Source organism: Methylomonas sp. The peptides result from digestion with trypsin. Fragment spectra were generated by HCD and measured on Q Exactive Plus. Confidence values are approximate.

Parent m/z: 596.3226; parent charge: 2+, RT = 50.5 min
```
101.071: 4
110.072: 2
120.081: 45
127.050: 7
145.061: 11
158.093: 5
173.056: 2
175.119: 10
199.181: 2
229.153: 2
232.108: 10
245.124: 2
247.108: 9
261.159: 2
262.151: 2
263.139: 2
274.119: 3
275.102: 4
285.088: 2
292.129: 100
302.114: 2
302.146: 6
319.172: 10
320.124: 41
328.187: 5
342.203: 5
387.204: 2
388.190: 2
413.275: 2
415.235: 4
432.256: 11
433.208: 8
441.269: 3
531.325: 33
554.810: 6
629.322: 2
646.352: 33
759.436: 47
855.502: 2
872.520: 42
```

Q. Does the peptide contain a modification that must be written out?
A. Yes, specifically carbamidomethylation on the N-terminus.

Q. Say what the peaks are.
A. 175.119 is y1 | 262.151 is y2 | 319.172 is y3 | 432.256 is y4 | 531.325 is y5 | 646.352 is y6 | 759.436 is y7 | 872.520 is y8 | 173.056 is b1 | 320.124 is b2 | 433.208 is b3 | 158.093 is y1-NH3 | 245.124 is y2-NH3 | 302.146 is y3-NH3 | 629.322 is y6-NH3 | 855.502 is y8-NH3 | 302.114 is b2-H2O | 145.061 is a1 | 292.129 is a2 | 261.159 is int FL | 328.187 is int LDV | 342.203 is int LLD | 441.269 is int LLDV | 120.081 is F immonium

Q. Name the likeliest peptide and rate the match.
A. [+57.0215]-DFLLDVIGSR
Estimated probability: 85%
Not ruled out: D[+57.0215]FLLDVIGSR [5%]
Too few site-determining ions to place the modification firmly.

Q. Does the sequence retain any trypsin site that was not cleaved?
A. None.